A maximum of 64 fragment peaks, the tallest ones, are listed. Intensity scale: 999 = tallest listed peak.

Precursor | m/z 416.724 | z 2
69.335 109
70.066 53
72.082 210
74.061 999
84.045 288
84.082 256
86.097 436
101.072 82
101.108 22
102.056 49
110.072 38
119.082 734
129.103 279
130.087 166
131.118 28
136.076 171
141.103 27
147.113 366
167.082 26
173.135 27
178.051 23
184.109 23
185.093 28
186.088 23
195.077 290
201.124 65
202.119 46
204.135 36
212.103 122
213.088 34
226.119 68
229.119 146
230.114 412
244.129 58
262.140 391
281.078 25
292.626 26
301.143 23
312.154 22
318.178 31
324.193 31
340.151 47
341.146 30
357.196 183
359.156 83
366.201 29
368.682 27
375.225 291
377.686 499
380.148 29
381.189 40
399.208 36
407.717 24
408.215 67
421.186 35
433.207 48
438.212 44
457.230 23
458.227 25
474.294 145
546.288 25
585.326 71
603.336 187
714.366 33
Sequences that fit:
1) TQEVLDK | secure
PTMs: none
Molecular formula: C35H61N9O14
Monoisotopic mass: 831.4338 Da
Intensity explained: 68%
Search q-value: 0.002
Residues the ladder does not order: none
Labelled peaks: [(74.061, "a1"), (86.097, "Imm-L/I"), (230.114, "b2"), (262.140, "y2"), (147.113, "y1"), (375.225, "y3"), (84.045, "Imm-E-H2O"), (129.103, "y1-H2O"), (84.082, "Imm-K-NH3"), (72.082, "Imm-V"), (603.336, "y5"), (357.196, "y6-H2O++"), (130.087, "y1-NH3"), (229.119, "int EV"), (474.294, "y4"), (212.103, "b2-H2O"), (359.156, "b3"), (101.072, "Imm-Q"), (585.326, "y5-H2O"), (408.215, "prec-NH3++"), (201.124, "int EV-CO"), (244.129, "y2-H2O"), (102.056, "Imm-E"), (202.119, "a2"), (213.088, "b2-NH3"), (714.366, "y6-NH3"), (341.146, "b3-H2O"), (366.201, "y6++"), (458.227, "b4"), (407.717, "prec-H2O++"), (457.230, "int EVLD"), (101.108, "Imm-K")]

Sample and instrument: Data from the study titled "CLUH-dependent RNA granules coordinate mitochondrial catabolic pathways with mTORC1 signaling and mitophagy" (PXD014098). Derived from Mus musculus. Proteolysis was carried out with trypsin. Fragment spectra were generated by HCD and measured on Q Exactive.